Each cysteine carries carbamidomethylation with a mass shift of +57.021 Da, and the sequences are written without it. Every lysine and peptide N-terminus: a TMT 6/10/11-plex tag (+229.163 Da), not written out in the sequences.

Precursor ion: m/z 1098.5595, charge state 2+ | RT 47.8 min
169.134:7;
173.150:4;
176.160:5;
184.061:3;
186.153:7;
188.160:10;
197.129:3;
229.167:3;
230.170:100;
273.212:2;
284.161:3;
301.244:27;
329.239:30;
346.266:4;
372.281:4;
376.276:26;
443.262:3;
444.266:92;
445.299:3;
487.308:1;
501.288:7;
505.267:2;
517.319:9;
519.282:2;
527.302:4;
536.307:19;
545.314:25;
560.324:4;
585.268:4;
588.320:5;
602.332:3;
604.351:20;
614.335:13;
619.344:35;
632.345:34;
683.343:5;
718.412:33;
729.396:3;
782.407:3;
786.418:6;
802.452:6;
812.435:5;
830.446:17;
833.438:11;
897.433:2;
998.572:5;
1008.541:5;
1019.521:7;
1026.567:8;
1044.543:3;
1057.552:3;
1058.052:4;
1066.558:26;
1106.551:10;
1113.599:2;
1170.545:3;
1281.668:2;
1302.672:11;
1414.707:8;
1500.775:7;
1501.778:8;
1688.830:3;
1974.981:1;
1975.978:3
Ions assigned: 169.134 int PV-CO; 197.129 int PV; 230.170 tag ion; 284.161 int PVS; 301.244 a1; 329.239 b1; 376.276 y1; 444.266 b2; 517.319 a3; 519.282 y2-NH3; 527.302 b3-H2O; 536.307 y2; 545.314 b3; 585.268 int PVSWD; 604.351 a4; 614.335 b4-H2O; 619.344 y3-CH4SO; 632.345 b4; 683.343 y3; 718.412 y4-CH4SO; 729.396 b5; 782.407 y4; 802.452 a6; 812.435 b6-H2O; 830.446 b6; 833.438 y5-CH4SO; 897.433 y5; 998.572 a8; 1019.521 y6-CH4SO; 1026.567 b8; 1066.558 p-CH4SO(2+); 1106.551 y7-CH4SO; 1113.599 b9; 1170.545 y7; 1281.668 b10-H2O; 1302.672 y9-CH4SO; 1414.707 b11; 1500.775 y11-CH4SO; 1501.778 y11-CH4SO M+1
Top candidate: VDTSPTPVSWDVM(ox)CK (prob. 99%)
Molecular formula: C90[13C]8H156N20[15N]2O30S2
Calculated mass: 2195.1008 Da
Error: +1.6 ppm
Intensity explained: 87%
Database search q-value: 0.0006

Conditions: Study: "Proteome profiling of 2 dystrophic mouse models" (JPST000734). Sampled organism(s): Mus musculus. Experimental condition: strain: C57BL/6 background; material: tibialis anterior muscle; health: mixed: healthy and Duchenne muscular dystrophy models; multiplexed genotypes: wild type, mdx, mdx52 (3 mice each); fraction: IEF fraction 22. Proteolysis was carried out with trypsin. Tandem mass spectra were obtained on Q Exactive by means of HCD fragmentation.